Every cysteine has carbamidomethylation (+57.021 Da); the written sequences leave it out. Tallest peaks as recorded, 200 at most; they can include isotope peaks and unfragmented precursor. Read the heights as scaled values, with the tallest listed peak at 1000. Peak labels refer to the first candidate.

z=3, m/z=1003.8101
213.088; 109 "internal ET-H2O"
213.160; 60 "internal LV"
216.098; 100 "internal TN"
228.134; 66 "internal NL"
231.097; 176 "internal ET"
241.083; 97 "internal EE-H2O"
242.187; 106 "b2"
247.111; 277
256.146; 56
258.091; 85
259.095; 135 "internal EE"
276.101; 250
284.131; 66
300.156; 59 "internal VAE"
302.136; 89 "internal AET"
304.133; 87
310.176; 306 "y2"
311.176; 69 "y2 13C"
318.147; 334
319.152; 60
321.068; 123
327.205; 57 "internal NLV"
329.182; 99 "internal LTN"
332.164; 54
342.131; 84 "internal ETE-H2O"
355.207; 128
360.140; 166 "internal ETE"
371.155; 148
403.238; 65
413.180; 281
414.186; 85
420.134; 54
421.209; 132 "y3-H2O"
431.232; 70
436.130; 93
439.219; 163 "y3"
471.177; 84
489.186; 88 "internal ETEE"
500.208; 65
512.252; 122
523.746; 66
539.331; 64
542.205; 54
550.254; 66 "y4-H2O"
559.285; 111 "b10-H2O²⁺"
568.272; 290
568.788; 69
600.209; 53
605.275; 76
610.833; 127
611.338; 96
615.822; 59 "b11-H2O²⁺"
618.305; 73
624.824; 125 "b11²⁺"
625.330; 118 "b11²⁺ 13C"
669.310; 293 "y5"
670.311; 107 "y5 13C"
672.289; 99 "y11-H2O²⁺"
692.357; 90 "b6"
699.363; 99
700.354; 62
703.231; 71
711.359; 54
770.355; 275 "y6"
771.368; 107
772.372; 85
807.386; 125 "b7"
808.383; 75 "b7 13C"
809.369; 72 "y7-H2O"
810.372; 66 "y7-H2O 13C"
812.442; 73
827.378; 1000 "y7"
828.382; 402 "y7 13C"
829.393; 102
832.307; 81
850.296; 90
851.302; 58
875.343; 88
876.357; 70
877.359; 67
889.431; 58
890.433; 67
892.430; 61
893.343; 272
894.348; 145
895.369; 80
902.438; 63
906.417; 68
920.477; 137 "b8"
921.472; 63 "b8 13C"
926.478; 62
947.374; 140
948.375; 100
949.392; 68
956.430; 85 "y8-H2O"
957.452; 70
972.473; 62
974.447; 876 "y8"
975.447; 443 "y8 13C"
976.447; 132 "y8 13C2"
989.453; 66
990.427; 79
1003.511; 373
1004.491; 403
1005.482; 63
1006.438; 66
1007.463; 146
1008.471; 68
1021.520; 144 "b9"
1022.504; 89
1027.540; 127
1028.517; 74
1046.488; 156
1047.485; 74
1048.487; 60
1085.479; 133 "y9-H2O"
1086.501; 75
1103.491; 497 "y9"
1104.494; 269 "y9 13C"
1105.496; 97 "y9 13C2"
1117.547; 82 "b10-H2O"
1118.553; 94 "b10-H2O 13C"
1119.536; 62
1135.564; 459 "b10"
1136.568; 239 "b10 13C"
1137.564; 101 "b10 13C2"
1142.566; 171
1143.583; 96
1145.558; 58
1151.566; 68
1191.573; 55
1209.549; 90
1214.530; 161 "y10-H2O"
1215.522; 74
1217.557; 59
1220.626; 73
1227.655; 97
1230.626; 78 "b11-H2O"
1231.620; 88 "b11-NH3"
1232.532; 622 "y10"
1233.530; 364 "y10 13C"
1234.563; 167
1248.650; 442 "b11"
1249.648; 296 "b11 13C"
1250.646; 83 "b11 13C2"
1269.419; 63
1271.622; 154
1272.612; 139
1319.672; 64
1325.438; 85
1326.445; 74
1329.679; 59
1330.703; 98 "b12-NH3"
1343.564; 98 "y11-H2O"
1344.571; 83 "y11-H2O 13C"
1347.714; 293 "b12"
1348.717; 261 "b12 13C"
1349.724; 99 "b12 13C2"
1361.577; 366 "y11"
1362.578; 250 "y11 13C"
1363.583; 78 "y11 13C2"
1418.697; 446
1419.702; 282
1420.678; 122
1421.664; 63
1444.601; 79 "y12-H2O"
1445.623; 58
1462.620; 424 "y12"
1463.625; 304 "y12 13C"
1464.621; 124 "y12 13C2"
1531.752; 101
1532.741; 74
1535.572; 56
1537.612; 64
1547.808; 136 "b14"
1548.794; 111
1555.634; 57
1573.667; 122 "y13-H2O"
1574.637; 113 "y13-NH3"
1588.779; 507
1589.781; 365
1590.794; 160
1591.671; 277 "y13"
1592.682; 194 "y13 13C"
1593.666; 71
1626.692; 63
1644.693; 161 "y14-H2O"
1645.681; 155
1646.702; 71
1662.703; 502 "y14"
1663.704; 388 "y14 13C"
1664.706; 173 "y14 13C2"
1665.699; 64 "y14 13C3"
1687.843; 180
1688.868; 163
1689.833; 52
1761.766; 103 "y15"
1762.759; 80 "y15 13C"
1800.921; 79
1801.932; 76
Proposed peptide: LKTAYDDLTNLVAETEEEFGTTEEYK, secure
PTMs: none | Calculated monoisotopic mass: 3008.4026 Da | Error: +1.9 ppm | Bond coverage: 19 of 25 | Protein: Tubulin-specific chaperone A (pdam_00004743, A0A3M6UEM3) | Position in protein: 73-98 | Neutral mass: 3008.408 Da

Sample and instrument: The sample comes from Pocillopora acuta. Sample details: material: whole larvae (pool of 10); time: planula larva. The proteins had been digested by trypsin. Setup: Q Exactive HF, HCD.